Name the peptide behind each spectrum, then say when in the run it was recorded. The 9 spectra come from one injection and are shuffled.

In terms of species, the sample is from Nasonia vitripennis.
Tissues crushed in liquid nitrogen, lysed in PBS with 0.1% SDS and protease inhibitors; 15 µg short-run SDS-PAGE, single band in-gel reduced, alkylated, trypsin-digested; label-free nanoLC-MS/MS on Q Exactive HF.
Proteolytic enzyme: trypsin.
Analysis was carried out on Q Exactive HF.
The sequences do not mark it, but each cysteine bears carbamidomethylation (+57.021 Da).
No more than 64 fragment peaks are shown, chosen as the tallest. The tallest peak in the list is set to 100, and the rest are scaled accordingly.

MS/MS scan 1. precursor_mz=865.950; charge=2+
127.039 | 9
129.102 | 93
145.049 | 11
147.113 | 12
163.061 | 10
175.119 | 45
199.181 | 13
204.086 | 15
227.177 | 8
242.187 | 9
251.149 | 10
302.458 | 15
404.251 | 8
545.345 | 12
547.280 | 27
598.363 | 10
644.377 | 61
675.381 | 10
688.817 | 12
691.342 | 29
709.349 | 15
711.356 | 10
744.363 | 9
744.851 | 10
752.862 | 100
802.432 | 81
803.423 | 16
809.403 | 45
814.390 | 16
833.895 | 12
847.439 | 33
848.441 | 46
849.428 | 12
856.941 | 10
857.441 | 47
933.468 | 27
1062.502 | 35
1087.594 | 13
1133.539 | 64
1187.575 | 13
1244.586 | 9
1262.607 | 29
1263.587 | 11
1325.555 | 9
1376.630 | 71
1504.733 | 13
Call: ILKNEAEEEKAETAR (prob. 0.99)
Fragment ions:
127.039 | 9 unassigned
129.102 | 93 unassigned
145.049 | 11 unassigned
147.113 | 12 unassigned
163.061 | 10 unassigned
175.119 | 45 y1
199.181 | 13 a2
204.086 | 15 unassigned
227.177 | 8 b2
242.187 | 9 internal-LK
251.149 | 10 unassigned
302.458 | 15 unassigned
404.251 | 8 unassigned
545.345 | 12 unassigned
547.280 | 27 y5
598.363 | 10 b5
644.377 | 61 unassigned
675.381 | 10 y6
688.817 | 12 y12^2
691.342 | 29 unassigned
709.349 | 15 unassigned
711.356 | 10 unassigned
744.363 | 9 y13-NH3^2
744.851 | 10 unassigned
752.862 | 100 y13^2
802.432 | 81 unassigned
803.423 | 16 unassigned
809.403 | 45 y14^2
814.390 | 16 unassigned
833.895 | 12 unassigned
847.439 | 33 unassigned
848.441 | 46 unassigned
849.428 | 12 unassigned
856.941 | 10 p-H2O^2
857.441 | 47 p-NH3^2
933.468 | 27 y8
1062.502 | 35 y9
1087.594 | 13 unassigned
1133.539 | 64 y10
1187.575 | 13 unassigned
1244.586 | 9 y11-H2O
1262.607 | 29 y11
1263.587 | 11 unassigned
1325.555 | 9 unassigned
1376.630 | 71 y12
1504.733 | 13 y13
RT (min): 17.0

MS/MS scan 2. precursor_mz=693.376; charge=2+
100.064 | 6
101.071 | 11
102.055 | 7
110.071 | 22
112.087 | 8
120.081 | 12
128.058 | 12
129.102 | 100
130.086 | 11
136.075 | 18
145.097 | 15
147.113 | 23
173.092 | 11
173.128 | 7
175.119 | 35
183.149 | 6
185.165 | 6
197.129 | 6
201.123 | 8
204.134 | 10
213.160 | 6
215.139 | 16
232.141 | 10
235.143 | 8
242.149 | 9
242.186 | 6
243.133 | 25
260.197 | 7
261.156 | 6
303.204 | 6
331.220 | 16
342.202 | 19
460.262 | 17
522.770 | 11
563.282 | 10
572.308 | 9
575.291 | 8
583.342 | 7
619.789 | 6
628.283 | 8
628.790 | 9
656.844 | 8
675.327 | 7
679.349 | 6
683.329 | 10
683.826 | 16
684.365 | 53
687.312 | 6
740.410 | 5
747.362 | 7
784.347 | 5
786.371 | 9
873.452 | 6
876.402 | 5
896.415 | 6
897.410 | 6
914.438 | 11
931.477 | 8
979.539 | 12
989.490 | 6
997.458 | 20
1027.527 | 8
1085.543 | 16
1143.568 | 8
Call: ELVLQVEDERR (prob. 0.99)
Fragment ions:
100.064 | 6 unassigned
101.071 | 11 Imm-Q
102.055 | 7 a1
110.071 | 22 unassigned
112.087 | 8 Imm-R-NH3
120.081 | 12 unassigned
128.058 | 12 unassigned
129.102 | 100 unassigned
130.086 | 11 unassigned
136.075 | 18 unassigned
145.097 | 15 unassigned
147.113 | 23 unassigned
173.092 | 11 unassigned
173.128 | 7 unassigned
175.119 | 35 y1
183.149 | 6 unassigned
185.165 | 6 unassigned
197.129 | 6 unassigned
201.123 | 8 unassigned
204.134 | 10 unassigned
213.160 | 6 unassigned
215.139 | 16 a2
232.141 | 10 unassigned
235.143 | 8 unassigned
242.149 | 9 unassigned
242.186 | 6 unassigned
243.133 | 25 b2
260.197 | 7 unassigned
261.156 | 6 unassigned
303.204 | 6 unassigned
331.220 | 16 y2
342.202 | 19 b3
460.262 | 17 y3
522.770 | 11 y8^2
563.282 | 10 unassigned
572.308 | 9 y9^2
575.291 | 8 y4
583.342 | 7 b5
619.789 | 6 unassigned
628.283 | 8 unassigned
628.790 | 9 unassigned
656.844 | 8 unassigned
675.327 | 7 unassigned
679.349 | 6 unassigned
683.329 | 10 unassigned
683.826 | 16 unassigned
684.365 | 53 p-H2O^2
687.312 | 6 y5-NH3
740.410 | 5 unassigned
747.362 | 7 unassigned
784.347 | 5 unassigned
786.371 | 9 y6-NH3
873.452 | 6 unassigned
876.402 | 5 unassigned
896.415 | 6 unassigned
897.410 | 6 unassigned
914.438 | 11 y7-NH3
931.477 | 8 unassigned
979.539 | 12 unassigned
989.490 | 6 unassigned
997.458 | 20 unassigned
1027.527 | 8 y8-NH3
1085.543 | 16 unassigned
1143.568 | 8 unassigned
RT (min): 40.9

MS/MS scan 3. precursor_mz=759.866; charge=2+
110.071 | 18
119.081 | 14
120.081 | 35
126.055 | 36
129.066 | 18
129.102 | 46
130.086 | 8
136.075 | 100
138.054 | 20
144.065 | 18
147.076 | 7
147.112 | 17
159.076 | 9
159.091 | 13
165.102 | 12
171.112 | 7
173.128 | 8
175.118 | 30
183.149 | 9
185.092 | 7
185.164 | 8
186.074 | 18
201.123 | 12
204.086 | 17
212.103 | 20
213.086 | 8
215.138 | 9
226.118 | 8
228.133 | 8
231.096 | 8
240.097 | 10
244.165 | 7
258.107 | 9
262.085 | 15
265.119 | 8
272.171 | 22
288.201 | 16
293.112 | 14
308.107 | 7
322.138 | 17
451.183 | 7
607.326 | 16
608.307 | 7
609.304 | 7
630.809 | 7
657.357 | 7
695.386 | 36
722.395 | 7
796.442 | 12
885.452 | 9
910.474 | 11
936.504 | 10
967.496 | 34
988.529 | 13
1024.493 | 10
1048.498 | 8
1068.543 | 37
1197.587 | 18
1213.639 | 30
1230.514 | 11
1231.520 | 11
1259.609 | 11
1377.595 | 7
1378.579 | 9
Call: TGYETGNTPFYLR (prob. 0.99)
Fragment ions:
110.071 | 18 unassigned
119.081 | 14 unassigned
120.081 | 35 Imm-F
126.055 | 36 unassigned
129.066 | 18 unassigned
129.102 | 46 unassigned
130.086 | 8 unassigned
136.075 | 100 Imm-Y
138.054 | 20 unassigned
144.065 | 18 unassigned
147.076 | 7 unassigned
147.112 | 17 unassigned
159.076 | 9 b2
159.091 | 13 unassigned
165.102 | 12 unassigned
171.112 | 7 unassigned
173.128 | 8 unassigned
175.118 | 30 y1
183.149 | 9 unassigned
185.092 | 7 unassigned
185.164 | 8 unassigned
186.074 | 18 unassigned
201.123 | 12 unassigned
204.086 | 17 unassigned
212.103 | 20 unassigned
213.086 | 8 unassigned
215.138 | 9 unassigned
226.118 | 8 unassigned
228.133 | 8 unassigned
231.096 | 8 unassigned
240.097 | 10 unassigned
244.165 | 7 unassigned
258.107 | 9 unassigned
262.085 | 15 unassigned
265.119 | 8 unassigned
272.171 | 22 unassigned
288.201 | 16 y2
293.112 | 14 unassigned
308.107 | 7 unassigned
322.138 | 17 b3
451.183 | 7 b4
607.326 | 16 unassigned
608.307 | 7 unassigned
609.304 | 7 unassigned
630.809 | 7 unassigned
657.357 | 7 unassigned
695.386 | 36 y5
722.395 | 7 unassigned
796.442 | 12 unassigned
885.452 | 9 unassigned
910.474 | 11 y7
936.504 | 10 unassigned
967.496 | 34 y8
988.529 | 13 unassigned
1024.493 | 10 unassigned
1048.498 | 8 unassigned
1068.543 | 37 y9
1197.587 | 18 y10
1213.639 | 30 unassigned
1230.514 | 11 unassigned
1231.520 | 11 b11
1259.609 | 11 unassigned
1377.595 | 7 unassigned
1378.579 | 9 unassigned
RT (min): 60.5

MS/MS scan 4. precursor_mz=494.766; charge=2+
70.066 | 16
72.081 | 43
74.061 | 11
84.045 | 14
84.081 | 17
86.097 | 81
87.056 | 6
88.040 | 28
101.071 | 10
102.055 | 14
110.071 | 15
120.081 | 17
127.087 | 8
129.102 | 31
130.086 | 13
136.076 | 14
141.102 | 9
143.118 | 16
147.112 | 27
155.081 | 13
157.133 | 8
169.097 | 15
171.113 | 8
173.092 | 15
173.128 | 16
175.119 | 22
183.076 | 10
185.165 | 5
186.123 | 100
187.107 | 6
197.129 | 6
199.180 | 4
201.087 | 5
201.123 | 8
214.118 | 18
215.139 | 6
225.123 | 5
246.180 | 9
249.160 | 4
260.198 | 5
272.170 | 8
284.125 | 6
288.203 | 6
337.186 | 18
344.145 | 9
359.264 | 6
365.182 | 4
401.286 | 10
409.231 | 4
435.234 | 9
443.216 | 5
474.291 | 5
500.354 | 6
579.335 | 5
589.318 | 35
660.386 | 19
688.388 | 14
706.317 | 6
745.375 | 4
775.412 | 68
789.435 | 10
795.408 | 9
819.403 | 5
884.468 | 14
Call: NVDCVIIR (prob. 0.99)
Fragment ions:
70.066 | 16 unassigned
72.081 | 43 Imm-V
74.061 | 11 unassigned
84.045 | 14 unassigned
84.081 | 17 unassigned
86.097 | 81 Imm-L/I
87.056 | 6 a1
88.040 | 28 Imm-D
101.071 | 10 unassigned
102.055 | 14 unassigned
110.071 | 15 unassigned
120.081 | 17 unassigned
127.087 | 8 unassigned
129.102 | 31 unassigned
130.086 | 13 unassigned
136.076 | 14 unassigned
141.102 | 9 unassigned
143.118 | 16 unassigned
147.112 | 27 unassigned
155.081 | 13 unassigned
157.133 | 8 unassigned
169.097 | 15 unassigned
171.113 | 8 unassigned
173.092 | 15 unassigned
173.128 | 16 unassigned
175.119 | 22 y1
183.076 | 10 unassigned
185.165 | 5 unassigned
186.123 | 100 a2
187.107 | 6 unassigned
197.129 | 6 unassigned
199.180 | 4 unassigned
201.087 | 5 unassigned
201.123 | 8 unassigned
214.118 | 18 b2
215.139 | 6 unassigned
225.123 | 5 unassigned
246.180 | 9 unassigned
249.160 | 4 unassigned
260.198 | 5 unassigned
272.170 | 8 unassigned
284.125 | 6 unassigned
288.203 | 6 y2
337.186 | 18 unassigned
344.145 | 9 unassigned
359.264 | 6 unassigned
365.182 | 4 unassigned
401.286 | 10 y3
409.231 | 4 unassigned
435.234 | 9 unassigned
443.216 | 5 unassigned
474.291 | 5 unassigned
500.354 | 6 y4
579.335 | 5 unassigned
589.318 | 35 unassigned
660.386 | 19 y5
688.388 | 14 unassigned
706.317 | 6 unassigned
745.375 | 4 unassigned
775.412 | 68 y6
789.435 | 10 unassigned
795.408 | 9 unassigned
819.403 | 5 unassigned
884.468 | 14 unassigned
Probable co-eluting peptide: EATVDDLVK [z=2] - y1 147.112, b2 201.087, y2 246.180, y3 359.264, y4 474.291, y5 589.318, y6 688.388, y7 789.435
RT (min): 41.1

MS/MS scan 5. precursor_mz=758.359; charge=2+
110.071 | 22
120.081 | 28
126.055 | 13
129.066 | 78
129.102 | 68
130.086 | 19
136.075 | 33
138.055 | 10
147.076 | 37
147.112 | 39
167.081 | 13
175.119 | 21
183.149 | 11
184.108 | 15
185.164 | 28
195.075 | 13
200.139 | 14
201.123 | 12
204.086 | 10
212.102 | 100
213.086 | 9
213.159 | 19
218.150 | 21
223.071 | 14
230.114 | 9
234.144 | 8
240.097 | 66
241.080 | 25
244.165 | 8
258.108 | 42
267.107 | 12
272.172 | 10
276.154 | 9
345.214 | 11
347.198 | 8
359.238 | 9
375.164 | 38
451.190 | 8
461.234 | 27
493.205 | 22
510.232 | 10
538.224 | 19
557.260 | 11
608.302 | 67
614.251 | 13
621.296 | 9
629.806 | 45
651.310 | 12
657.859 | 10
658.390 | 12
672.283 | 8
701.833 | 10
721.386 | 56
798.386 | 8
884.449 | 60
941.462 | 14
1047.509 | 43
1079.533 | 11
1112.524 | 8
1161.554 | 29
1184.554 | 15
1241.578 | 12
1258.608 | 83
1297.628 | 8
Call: EQPNYYIFNAEK (prob. 0.99)
Fragment ions:
110.071 | 22 unassigned
120.081 | 28 Imm-F
126.055 | 13 unassigned
129.066 | 78 unassigned
129.102 | 68 y1-H2O
130.086 | 19 y1-NH3
136.075 | 33 Imm-Y
138.055 | 10 unassigned
147.076 | 37 unassigned
147.112 | 39 y1
167.081 | 13 unassigned
175.119 | 21 unassigned
183.149 | 11 unassigned
184.108 | 15 internal-PN-CO
185.164 | 28 unassigned
195.075 | 13 unassigned
200.139 | 14 unassigned
201.123 | 12 unassigned
204.086 | 10 unassigned
212.102 | 100 internal-PN
213.086 | 9 unassigned
213.159 | 19 unassigned
218.150 | 21 unassigned
223.071 | 14 unassigned
230.114 | 9 a2
234.144 | 8 unassigned
240.097 | 66 b2-H2O
241.080 | 25 b2-NH3
244.165 | 8 unassigned
258.108 | 42 b2
267.107 | 12 unassigned
272.172 | 10 unassigned
276.154 | 9 y2
345.214 | 11 unassigned
347.198 | 8 unassigned
359.238 | 9 unassigned
375.164 | 38 internal-PNY
451.190 | 8 b4-H2O
461.234 | 27 y4
493.205 | 22 unassigned
510.232 | 10 unassigned
538.224 | 19 internal-PNYY
557.260 | 11 unassigned
608.302 | 67 y5
614.251 | 13 b5-H2O
621.296 | 9 y10-NH3^2
629.806 | 45 y10^2
651.310 | 12 internal-PNYYI
657.859 | 10 unassigned
658.390 | 12 unassigned
672.283 | 8 unassigned
701.833 | 10 unassigned
721.386 | 56 y6
798.386 | 8 unassigned
884.449 | 60 y7
941.462 | 14 unassigned
1047.509 | 43 y8
1079.533 | 11 unassigned
1112.524 | 8 unassigned
1161.554 | 29 y9
1184.554 | 15 unassigned
1241.578 | 12 y10-NH3
1258.608 | 83 y10
1297.628 | 8 unassigned
RT (min): 60.3

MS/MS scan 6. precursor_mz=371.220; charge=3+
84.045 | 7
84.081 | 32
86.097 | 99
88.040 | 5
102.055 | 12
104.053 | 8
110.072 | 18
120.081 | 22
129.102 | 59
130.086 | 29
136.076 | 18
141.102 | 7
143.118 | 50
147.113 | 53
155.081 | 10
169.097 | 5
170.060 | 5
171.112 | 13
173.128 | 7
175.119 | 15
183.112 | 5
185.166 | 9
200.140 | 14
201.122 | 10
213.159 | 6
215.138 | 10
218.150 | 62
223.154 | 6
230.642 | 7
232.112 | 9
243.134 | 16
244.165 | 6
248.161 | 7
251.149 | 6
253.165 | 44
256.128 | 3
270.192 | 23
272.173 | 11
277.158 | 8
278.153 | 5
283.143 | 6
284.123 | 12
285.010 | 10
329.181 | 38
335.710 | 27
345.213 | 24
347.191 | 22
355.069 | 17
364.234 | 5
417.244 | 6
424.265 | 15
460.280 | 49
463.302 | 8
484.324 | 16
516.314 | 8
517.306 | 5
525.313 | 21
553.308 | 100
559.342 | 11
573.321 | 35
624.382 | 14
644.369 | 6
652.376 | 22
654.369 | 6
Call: LRPGEVLEAK (prob. 0.99)
Fragment ions:
84.045 | 7 Imm-E-H2O
84.081 | 32 Imm-K-NH3
86.097 | 99 Imm-L/I
88.040 | 5 unassigned
102.055 | 12 Imm-E
104.053 | 8 unassigned
110.072 | 18 unassigned
120.081 | 22 unassigned
129.102 | 59 y1-H2O
130.086 | 29 y1-NH3
136.076 | 18 unassigned
141.102 | 7 unassigned
143.118 | 50 unassigned
147.113 | 53 y1
155.081 | 10 internal-PG
169.097 | 5 unassigned
170.060 | 5 unassigned
171.112 | 13 unassigned
173.128 | 7 unassigned
175.119 | 15 b3-H2O^2
183.112 | 5 unassigned
185.166 | 9 internal-VL-CO
200.140 | 14 y2-H2O
201.122 | 10 y2-NH3
213.159 | 6 internal-VL
215.138 | 10 internal-LE-CO
218.150 | 62 y2
223.154 | 6 unassigned
230.642 | 7 y4^2
232.112 | 9 unassigned
243.134 | 16 internal-LE
244.165 | 6 unassigned
248.161 | 7 unassigned
251.149 | 6 unassigned
253.165 | 44 b2-NH3
256.128 | 3 unassigned
270.192 | 23 b2
272.173 | 11 unassigned
277.158 | 8 b5^2
278.153 | 5 unassigned
283.143 | 6 unassigned
284.123 | 12 internal-PGE
285.010 | 10 unassigned
329.181 | 38 y3-H2O
335.710 | 27 unassigned
345.213 | 24 unassigned
347.191 | 22 y3
355.069 | 17 unassigned
364.234 | 5 unassigned
417.244 | 6 unassigned
424.265 | 15 b4
460.280 | 49 y4
463.302 | 8 unassigned
484.324 | 16 unassigned
516.314 | 8 unassigned
517.306 | 5 unassigned
525.313 | 21 a5
553.308 | 100 b5
559.342 | 11 y5
573.321 | 35 unassigned
624.382 | 14 a6
644.369 | 6 unassigned
652.376 | 22 b6
654.369 | 6 unassigned
RT (min): 29.8

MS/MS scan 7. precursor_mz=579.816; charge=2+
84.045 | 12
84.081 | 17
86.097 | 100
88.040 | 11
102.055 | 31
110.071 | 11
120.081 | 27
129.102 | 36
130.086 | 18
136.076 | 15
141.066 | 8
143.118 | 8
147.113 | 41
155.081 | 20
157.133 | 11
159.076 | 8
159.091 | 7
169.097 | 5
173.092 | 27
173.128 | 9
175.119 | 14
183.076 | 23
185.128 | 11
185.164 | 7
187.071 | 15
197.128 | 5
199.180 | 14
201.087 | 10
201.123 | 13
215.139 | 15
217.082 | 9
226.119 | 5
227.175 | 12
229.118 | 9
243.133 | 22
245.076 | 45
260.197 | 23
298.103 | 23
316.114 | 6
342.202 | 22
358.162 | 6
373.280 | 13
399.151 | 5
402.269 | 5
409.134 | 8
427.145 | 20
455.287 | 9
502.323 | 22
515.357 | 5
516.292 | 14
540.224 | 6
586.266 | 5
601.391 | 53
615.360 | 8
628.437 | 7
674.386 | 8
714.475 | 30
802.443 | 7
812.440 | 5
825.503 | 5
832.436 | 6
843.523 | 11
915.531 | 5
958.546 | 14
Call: EADEIVELIK (prob. 0.99)
Fragment ions:
84.045 | 12 Imm-E-H2O
84.081 | 17 Imm-K-NH3
86.097 | 100 Imm-L/I
88.040 | 11 Imm-D
102.055 | 31 a1
110.071 | 11 unassigned
120.081 | 27 unassigned
129.102 | 36 y1-H2O
130.086 | 18 y1-NH3
136.076 | 15 unassigned
141.066 | 8 unassigned
143.118 | 8 unassigned
147.113 | 41 y1
155.081 | 20 unassigned
157.133 | 11 unassigned
159.076 | 8 internal-AD-CO
159.091 | 7 unassigned
169.097 | 5 unassigned
173.092 | 27 a2
173.128 | 9 unassigned
175.119 | 14 unassigned
183.076 | 23 b2-H2O
185.128 | 11 unassigned
185.164 | 7 unassigned
187.071 | 15 internal-AD
197.128 | 5 unassigned
199.180 | 14 internal-LI-CO
201.087 | 10 b2
201.123 | 13 internal-VE-CO
215.139 | 15 internal-EI-CO
217.082 | 9 internal-DE-CO
226.119 | 5 unassigned
227.175 | 12 internal-LI
229.118 | 9 internal-VE
243.133 | 22 internal-EI
245.076 | 45 internal-DE
260.197 | 23 y2
298.103 | 23 b3-H2O
316.114 | 6 b3
342.202 | 22 internal-EIV
358.162 | 6 internal-DEI
373.280 | 13 y3
399.151 | 5 unassigned
402.269 | 5 unassigned
409.134 | 8 unassigned
427.145 | 20 b4-H2O
455.287 | 9 internal-IVEL
502.323 | 22 y4
515.357 | 5 unassigned
516.292 | 14 unassigned
540.224 | 6 unassigned
586.266 | 5 unassigned
601.391 | 53 y5
615.360 | 8 unassigned
628.437 | 7 unassigned
674.386 | 8 unassigned
714.475 | 30 y6
802.443 | 7 unassigned
812.440 | 5 unassigned
825.503 | 5 y7-H2O
832.436 | 6 unassigned
843.523 | 11 y7
915.531 | 5 unassigned
958.546 | 14 y8
RT (min): 71.1

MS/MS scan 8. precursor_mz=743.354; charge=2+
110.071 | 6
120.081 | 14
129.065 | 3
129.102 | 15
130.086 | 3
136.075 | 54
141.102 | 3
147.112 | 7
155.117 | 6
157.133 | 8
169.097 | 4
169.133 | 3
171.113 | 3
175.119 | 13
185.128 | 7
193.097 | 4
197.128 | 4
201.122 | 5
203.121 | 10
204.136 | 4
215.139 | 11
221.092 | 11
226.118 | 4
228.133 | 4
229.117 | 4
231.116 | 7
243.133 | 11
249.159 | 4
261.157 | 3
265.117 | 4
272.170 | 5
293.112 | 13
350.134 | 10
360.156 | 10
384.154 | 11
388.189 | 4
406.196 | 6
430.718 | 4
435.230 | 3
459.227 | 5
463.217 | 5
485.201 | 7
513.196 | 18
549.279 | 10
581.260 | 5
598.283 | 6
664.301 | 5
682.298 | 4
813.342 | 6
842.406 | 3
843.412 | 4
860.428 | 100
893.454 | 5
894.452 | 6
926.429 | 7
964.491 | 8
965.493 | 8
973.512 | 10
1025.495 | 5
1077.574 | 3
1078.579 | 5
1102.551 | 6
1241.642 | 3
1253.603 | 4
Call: YGYEIPVDTLCR (prob. 0.99)
Fragment ions:
110.071 | 6 unassigned
120.081 | 14 unassigned
129.065 | 3 unassigned
129.102 | 15 unassigned
130.086 | 3 unassigned
136.075 | 54 Imm-Y
141.102 | 3 unassigned
147.112 | 7 unassigned
155.117 | 6 unassigned
157.133 | 8 unassigned
169.097 | 4 unassigned
169.133 | 3 internal-PV-CO
171.113 | 3 unassigned
175.119 | 13 y1
185.128 | 7 unassigned
193.097 | 4 a2
197.128 | 4 internal-PV
201.122 | 5 unassigned
203.121 | 10 unassigned
204.136 | 4 unassigned
215.139 | 11 internal-TL
221.092 | 11 b2
226.118 | 4 unassigned
228.133 | 4 unassigned
229.117 | 4 unassigned
231.116 | 7 unassigned
243.133 | 11 internal-EI
249.159 | 4 unassigned
261.157 | 3 unassigned
265.117 | 4 internal-YE-CO
272.170 | 5 unassigned
293.112 | 13 internal-YE
350.134 | 10 internal-GYE
360.156 | 10 unassigned
384.154 | 11 b3
388.189 | 4 internal-YEI-H2O
406.196 | 6 internal-YEI
430.718 | 4 y7^2
435.230 | 3 unassigned
459.227 | 5 unassigned
463.217 | 5 internal-GYEI
485.201 | 7 a4
513.196 | 18 b4
549.279 | 10 y4
581.260 | 5 unassigned
598.283 | 6 unassigned
664.301 | 5 y5
682.298 | 4 unassigned
813.342 | 6 unassigned
842.406 | 3 unassigned
843.412 | 4 unassigned
860.428 | 100 y7
893.454 | 5 unassigned
894.452 | 6 unassigned
926.429 | 7 unassigned
964.491 | 8 unassigned
965.493 | 8 unassigned
973.512 | 10 y8
1025.495 | 5 unassigned
1077.574 | 3 unassigned
1078.579 | 5 unassigned
1102.551 | 6 y9
1241.642 | 3 unassigned
1253.603 | 4 unassigned
Probable co-eluting peptide: VMEVVIMYDQEK [z=2] - y1 147.112, b2 231.116, b3 360.156, b4 459.227, y5 682.298, y6 813.342, y7 926.429, y8 1025.495, y10 1253.603
RT (min): 68.1

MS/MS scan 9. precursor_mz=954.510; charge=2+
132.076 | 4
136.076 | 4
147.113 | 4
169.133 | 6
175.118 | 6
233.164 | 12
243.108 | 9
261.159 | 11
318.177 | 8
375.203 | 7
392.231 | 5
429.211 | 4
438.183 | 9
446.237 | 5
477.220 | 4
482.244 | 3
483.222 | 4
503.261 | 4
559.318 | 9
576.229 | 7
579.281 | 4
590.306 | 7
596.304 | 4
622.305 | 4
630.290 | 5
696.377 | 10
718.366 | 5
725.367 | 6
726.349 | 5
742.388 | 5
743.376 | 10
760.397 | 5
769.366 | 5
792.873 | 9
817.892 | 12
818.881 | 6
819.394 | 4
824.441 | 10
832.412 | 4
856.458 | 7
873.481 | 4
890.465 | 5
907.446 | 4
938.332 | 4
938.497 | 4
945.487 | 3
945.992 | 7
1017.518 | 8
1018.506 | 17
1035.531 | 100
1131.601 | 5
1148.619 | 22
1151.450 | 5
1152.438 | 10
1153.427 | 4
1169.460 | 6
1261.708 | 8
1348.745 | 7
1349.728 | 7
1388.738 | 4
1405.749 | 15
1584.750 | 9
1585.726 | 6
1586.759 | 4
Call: FLNQGSLLPNGAHLQNGK (prob. 0.99)
Fragment ions:
132.076 | 4 unassigned
136.076 | 4 unassigned
147.113 | 4 y1
169.133 | 6 unassigned
175.118 | 6 unassigned
233.164 | 12 a2
243.108 | 9 internal-NQ
261.159 | 11 b2
318.177 | 8 y3
375.203 | 7 b3
392.231 | 5 unassigned
429.211 | 4 y4-NH3
438.183 | 9 unassigned
446.237 | 5 y4
477.220 | 4 internal-PNGAH
482.244 | 3 unassigned
483.222 | 4 unassigned
503.261 | 4 b4
559.318 | 9 y5
576.229 | 7 unassigned
579.281 | 4 unassigned
590.306 | 7 internal-PNGAHL
596.304 | 4 unassigned
622.305 | 4 unassigned
630.290 | 5 b6-NH3
696.377 | 10 y6
718.366 | 5 unassigned
725.367 | 6 unassigned
726.349 | 5 unassigned
742.388 | 5 b7-H2O
743.376 | 10 b7-NH3
760.397 | 5 b7
769.366 | 5 unassigned
792.873 | 9 unassigned
817.892 | 12 unassigned
818.881 | 6 unassigned
819.394 | 4 unassigned
824.441 | 10 y8
832.412 | 4 unassigned
856.458 | 7 b8-NH3
873.481 | 4 b8
890.465 | 5 unassigned
907.446 | 4 unassigned
938.332 | 4 unassigned
938.497 | 4 unassigned
945.487 | 3 unassigned
945.992 | 7 p-NH3^2
1017.518 | 8 unassigned
1018.506 | 17 y10-NH3
1035.531 | 100 y10
1131.601 | 5 y11-NH3
1148.619 | 22 y11
1151.450 | 5 unassigned
1152.438 | 10 unassigned
1153.427 | 4 unassigned
1169.460 | 6 unassigned
1261.708 | 8 y12
1348.745 | 7 y13
1349.728 | 7 unassigned
1388.738 | 4 y14-NH3
1405.749 | 15 y14
1584.750 | 9 unassigned
1585.726 | 6 unassigned
1586.759 | 4 unassigned
RT (min): 54.0